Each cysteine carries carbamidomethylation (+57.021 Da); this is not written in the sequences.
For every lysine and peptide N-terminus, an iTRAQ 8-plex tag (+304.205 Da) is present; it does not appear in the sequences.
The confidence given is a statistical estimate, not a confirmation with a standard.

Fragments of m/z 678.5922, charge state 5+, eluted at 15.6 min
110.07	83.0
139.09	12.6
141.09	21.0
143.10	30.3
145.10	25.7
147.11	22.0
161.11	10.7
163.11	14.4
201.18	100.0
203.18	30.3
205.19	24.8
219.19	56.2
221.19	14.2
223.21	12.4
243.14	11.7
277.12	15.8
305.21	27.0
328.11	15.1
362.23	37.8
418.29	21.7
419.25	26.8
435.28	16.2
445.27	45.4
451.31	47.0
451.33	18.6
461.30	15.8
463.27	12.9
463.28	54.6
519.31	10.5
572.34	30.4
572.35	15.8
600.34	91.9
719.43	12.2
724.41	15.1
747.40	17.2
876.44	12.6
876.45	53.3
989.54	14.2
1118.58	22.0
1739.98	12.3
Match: GTHFEIEVKPDDTVTEVKK (0.99)
Chemical formula: C124[13C]28H250N36[15N]4O45; Precursor mass error: -2.3 ppm; Cleavages seen: 9 of 18; Precursor neutral mass: 3387.925 Da; Stretches of unproven order: V8-K9, P10-K18
Assigned peaks: 451.31 -> y1; 1739.98 -> y10; 362.23 -> b1; 463.28 -> b2; 600.34 -> b3; 747.40 -> b4; 876.45 -> b5; 989.54 -> b6; 1118.58 -> b7; 445.27 -> b2-H2O; 435.28 -> a2; 572.35 -> a3; 277.12 -> internal-FE; 328.11 -> internal-PDD; 110.07 -> Imm-H

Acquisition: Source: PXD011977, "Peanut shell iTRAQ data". Species sampled: Arachis hypogaea. iTRAQ-labelled peptides pooled, fractionated by high-pH (pH 9.8) reversed-phase HPLC on a Prominence system, fractions analysed on a TripleTOF 5600. The sample: run type: fraction series; material: shell; extract: high-pH reversed-phase peptide fraction; itraq channels: mixed treatment conditions. Proteins were proteolysed with trypsin. Spectra from TripleTOF 5600.